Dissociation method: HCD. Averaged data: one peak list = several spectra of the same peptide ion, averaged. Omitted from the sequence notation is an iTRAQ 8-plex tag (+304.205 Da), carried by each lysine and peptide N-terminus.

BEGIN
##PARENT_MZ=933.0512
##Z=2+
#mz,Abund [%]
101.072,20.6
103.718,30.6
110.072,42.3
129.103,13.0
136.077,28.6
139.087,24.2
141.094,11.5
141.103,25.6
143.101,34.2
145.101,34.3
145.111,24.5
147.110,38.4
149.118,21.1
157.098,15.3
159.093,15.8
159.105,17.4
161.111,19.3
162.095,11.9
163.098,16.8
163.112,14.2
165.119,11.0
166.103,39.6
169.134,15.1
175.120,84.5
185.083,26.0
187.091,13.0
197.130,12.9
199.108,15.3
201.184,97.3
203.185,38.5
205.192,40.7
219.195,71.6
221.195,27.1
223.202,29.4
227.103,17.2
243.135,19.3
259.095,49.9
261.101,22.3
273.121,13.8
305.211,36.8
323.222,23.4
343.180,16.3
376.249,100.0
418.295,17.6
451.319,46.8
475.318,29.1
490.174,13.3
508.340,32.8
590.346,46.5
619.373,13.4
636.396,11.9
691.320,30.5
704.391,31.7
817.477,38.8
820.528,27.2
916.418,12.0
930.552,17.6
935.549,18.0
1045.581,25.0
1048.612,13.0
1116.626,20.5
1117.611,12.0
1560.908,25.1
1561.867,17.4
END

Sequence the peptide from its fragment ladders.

The 2+ precursor at m/z 933.0512 corresponds to a neutral mass of 1864.088 Da.

Here is the y series, read from the C-terminus and starting from water plus a proton (19.018):
y1 451.319: +432.301 = K(+304.21)
y2 508.340: +57.021 = G
y3 636.396: +128.056 = Q
y5 820.528: +184.132 = maybe A + L/I; order not shown
y6 935.549: +115.021 = D
Step from the final y ion to the whole peptide (MH+): 929.55 = a gap of unknown composition

From the N-terminus, the b series, with one proton (1.007) as its origin:
b1 376.249: +375.242 = A with the terminal +304.21
b2 475.318: +99.069 = V
b3 590.346: +115.028 = D
b4 704.391: +114.045 = N
b5 817.477: +113.086 = L/I
b6 930.552: +113.075 = L/I
b7 1045.581: +115.029 = D
b8 1116.626: +71.045 = A

Given the precursor mass, the b ion at 1116.626 and the y ion at 636.396 break bonds that are 113.08 apart: L/I

With a calculated mass of 1864.088 Da, AVDNLIDALQGK is the matched peptide. These steps cannot tell L from I.

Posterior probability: 99%
Peak labels:
  451.319 y1
  508.340 y2
  636.396 y3
  820.528 y5
  935.549 y6
  1048.612 y7
  376.249 b1
  475.318 b2
  590.346 b3
  704.391 b4
  817.477 b5
  930.552 b6
  1045.581 b7
  1116.626 b8
  619.373 y3-NH3
  101.072 Imm-Q
  305.211 intact tag